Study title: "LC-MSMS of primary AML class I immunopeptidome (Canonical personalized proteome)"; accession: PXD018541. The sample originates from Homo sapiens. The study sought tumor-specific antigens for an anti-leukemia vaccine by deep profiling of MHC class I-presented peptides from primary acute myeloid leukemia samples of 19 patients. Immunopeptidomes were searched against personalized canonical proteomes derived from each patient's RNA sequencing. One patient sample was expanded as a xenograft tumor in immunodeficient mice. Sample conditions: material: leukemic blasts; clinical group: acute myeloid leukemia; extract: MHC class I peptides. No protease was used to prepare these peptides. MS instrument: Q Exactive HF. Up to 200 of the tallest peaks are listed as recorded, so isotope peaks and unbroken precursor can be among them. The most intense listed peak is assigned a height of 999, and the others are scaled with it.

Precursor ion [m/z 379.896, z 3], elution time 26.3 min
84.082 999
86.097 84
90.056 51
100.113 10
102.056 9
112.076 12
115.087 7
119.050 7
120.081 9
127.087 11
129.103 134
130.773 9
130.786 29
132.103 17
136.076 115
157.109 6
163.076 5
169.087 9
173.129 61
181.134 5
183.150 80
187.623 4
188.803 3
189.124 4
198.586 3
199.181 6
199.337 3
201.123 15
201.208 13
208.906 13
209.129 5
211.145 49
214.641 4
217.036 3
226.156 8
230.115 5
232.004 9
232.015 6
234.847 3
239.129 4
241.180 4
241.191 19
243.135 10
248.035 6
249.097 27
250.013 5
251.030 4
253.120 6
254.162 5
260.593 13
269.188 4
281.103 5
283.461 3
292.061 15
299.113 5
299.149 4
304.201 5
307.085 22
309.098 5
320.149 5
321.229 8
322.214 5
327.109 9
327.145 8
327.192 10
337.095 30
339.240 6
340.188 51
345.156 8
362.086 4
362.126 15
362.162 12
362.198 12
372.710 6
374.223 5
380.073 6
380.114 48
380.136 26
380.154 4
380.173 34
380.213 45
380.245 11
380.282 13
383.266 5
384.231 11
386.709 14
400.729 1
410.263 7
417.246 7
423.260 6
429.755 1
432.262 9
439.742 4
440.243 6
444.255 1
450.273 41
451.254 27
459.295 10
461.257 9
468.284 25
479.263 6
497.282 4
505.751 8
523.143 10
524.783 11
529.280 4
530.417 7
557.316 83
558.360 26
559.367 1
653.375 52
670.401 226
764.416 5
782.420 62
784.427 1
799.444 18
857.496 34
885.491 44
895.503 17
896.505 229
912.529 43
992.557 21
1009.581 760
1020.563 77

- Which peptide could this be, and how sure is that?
  KPIEPRREL, confident

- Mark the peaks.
  132.103: y1
417.246: y3
209.129: y3++
670.401: y5
799.444: y6
912.529: y7
1009.581: y8
226.156: b2
339.240: b3
468.284: b4
243.135: y2-H2O
653.375: y5-NH3
327.192: y5-NH3++
782.420: y6-NH3
895.503: y7-NH3
992.557: y8-NH3
321.229: b3-H2O
322.214: b3-NH3
450.273: b4-H2O
451.254: b4-NH3
374.223: precursor-NH3+++
340.188: int(PIE)
410.263: int(PRR)
84.082: imm K-NH3
86.097: imm L/I
102.056: imm E

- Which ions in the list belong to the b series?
  b2, b3 and b4.